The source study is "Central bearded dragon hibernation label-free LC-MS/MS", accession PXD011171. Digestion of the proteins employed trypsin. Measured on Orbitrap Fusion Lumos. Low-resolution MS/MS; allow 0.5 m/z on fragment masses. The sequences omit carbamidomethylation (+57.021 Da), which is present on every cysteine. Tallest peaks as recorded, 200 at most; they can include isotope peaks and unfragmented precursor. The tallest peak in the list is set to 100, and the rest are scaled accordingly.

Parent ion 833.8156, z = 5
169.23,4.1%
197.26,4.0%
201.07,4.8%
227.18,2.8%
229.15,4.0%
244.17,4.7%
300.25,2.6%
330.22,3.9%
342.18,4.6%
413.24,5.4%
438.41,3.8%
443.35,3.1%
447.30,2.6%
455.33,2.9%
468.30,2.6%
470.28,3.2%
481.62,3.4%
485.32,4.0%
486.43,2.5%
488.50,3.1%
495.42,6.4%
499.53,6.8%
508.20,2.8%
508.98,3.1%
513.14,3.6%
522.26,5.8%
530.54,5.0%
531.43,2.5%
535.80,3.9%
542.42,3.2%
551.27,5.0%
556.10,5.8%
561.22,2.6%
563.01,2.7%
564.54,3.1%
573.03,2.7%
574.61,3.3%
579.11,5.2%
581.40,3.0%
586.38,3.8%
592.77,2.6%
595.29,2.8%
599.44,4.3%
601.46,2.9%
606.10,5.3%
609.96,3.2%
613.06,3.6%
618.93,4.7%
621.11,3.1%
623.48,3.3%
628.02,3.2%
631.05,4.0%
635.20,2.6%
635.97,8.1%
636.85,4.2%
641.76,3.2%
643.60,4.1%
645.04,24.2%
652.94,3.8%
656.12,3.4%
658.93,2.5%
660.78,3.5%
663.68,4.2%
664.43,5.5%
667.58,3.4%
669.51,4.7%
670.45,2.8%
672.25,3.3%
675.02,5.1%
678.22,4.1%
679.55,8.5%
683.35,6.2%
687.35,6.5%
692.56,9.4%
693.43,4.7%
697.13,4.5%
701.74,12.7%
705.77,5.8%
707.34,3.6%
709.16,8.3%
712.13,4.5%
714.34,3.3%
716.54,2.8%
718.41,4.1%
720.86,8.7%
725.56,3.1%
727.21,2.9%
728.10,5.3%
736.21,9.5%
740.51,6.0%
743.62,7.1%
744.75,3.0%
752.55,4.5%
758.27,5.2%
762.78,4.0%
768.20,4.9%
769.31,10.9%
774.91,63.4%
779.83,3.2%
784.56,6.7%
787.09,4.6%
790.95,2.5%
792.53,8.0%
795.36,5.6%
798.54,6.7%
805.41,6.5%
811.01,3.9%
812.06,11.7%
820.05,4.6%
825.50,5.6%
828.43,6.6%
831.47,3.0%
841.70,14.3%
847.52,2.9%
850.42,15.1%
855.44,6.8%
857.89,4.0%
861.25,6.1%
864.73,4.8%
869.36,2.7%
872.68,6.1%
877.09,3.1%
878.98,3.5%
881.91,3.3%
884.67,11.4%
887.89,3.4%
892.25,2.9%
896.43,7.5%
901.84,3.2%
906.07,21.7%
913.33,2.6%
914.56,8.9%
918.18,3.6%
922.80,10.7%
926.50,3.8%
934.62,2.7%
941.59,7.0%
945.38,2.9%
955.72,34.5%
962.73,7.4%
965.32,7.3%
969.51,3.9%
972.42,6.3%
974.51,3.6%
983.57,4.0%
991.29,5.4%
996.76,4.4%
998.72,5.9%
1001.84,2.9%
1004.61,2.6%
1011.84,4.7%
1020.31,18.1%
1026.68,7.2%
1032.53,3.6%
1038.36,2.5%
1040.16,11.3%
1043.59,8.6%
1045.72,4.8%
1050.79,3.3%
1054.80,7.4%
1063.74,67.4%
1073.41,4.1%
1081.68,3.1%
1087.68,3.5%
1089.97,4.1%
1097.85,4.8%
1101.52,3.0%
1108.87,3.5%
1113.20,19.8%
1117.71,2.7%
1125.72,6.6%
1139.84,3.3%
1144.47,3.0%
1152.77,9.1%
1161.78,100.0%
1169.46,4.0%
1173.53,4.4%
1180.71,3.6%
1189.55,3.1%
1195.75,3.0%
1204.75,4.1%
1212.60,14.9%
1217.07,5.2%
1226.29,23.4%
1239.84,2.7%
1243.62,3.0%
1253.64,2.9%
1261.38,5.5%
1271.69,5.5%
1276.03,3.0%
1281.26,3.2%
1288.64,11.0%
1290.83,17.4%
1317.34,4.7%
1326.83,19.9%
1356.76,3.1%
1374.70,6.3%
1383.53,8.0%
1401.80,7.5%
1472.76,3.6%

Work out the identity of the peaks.
- 244.17: y2
- 485.32: b4
- 551.27: y5
- 635.97: b11-H2O²⁺
- 645.04: b11²⁺
- 679.55: y7
- 701.74: b12²⁺
- 736.21: y8
- 774.91: y23³⁺
- 841.70: y17²⁺
- 850.42: y10
- 884.67: y26³⁺
- 906.07: y18²⁺
- 914.56: b24³⁺
- 922.80: b16²⁺
- 955.72: y19²⁺
- 1020.31: y20²⁺
- 1043.59: b9-NH3
- 1063.74: y21²⁺
- 1113.20: y22²⁺
- 1152.77: y23-H2O²⁺
- 1161.78: y23²⁺
- 1173.53: b10
- 1212.60: y13
- 1226.29: y24²⁺
- 1288.64: b11
- 1290.83: y25²⁺

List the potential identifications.
QKEVNENFAIDLIAEEPVSEVETRVISCDGGGGALGHPK
How sure: firm, 99%